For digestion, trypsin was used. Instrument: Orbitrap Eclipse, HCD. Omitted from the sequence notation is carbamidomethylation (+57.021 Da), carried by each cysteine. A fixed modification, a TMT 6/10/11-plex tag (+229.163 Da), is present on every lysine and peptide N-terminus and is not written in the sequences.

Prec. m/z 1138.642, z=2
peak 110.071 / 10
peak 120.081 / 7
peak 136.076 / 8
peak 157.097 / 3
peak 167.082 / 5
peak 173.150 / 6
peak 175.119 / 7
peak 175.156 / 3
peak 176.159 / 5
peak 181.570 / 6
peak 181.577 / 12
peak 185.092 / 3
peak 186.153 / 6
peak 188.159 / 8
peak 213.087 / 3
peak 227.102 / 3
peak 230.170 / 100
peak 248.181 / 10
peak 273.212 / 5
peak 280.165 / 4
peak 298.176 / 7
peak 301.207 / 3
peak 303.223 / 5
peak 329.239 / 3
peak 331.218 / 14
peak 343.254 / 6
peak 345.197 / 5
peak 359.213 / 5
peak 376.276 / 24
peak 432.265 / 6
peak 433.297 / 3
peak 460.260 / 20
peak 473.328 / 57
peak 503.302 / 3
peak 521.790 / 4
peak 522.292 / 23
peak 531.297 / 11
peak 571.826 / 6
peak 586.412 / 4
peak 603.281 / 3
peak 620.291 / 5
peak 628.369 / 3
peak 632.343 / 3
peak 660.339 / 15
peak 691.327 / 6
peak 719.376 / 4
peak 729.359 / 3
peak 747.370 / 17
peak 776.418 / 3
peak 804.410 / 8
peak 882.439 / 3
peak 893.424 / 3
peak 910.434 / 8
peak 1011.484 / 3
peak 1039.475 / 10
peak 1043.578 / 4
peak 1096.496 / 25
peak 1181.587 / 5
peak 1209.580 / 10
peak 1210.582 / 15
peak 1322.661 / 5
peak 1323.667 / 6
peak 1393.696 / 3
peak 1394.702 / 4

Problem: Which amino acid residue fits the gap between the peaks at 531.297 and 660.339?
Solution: gap=129.042; residue=glutamate (E); residue mass=129.043

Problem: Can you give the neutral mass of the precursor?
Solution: A neutral mass of 2275.269 Da follows from (m/z − 1.00728) × 2.

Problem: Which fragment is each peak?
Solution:
- y1, 376.276
- y2, 473.328
- y3, 586.412
- b1, 331.218
- b2, 460.260
- b3, 531.297
- b4, 660.339
- b5, 747.370
- b6, 910.434
- b7, 1039.475
- b8, 1096.496
- b9, 1209.580
- b10, 1322.661
- b11, 1393.696
- b5-H2O, 729.359
- a1, 303.223
- a2, 432.265
- a3, 503.302
- a4, 632.343
- a5, 719.376
- a6, 882.439
- a7, 1011.484
- a9, 1181.587
- int(PS-CO), 157.097
- int(PS-H2O), 167.082
- int(PS), 185.092
- int(PSL-H2O), 280.165
- int(PSL), 298.176
- immonium Y, 136.076
- tag ion, 230.170
- b9 13C, 1210.582
- b10 13C, 1323.667
- b11 13C, 1394.702

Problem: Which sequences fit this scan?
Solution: TEAESYEGLLAPSLIPK
Confidence: almost certain, 99%
Other candidates: -

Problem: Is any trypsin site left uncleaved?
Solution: None present.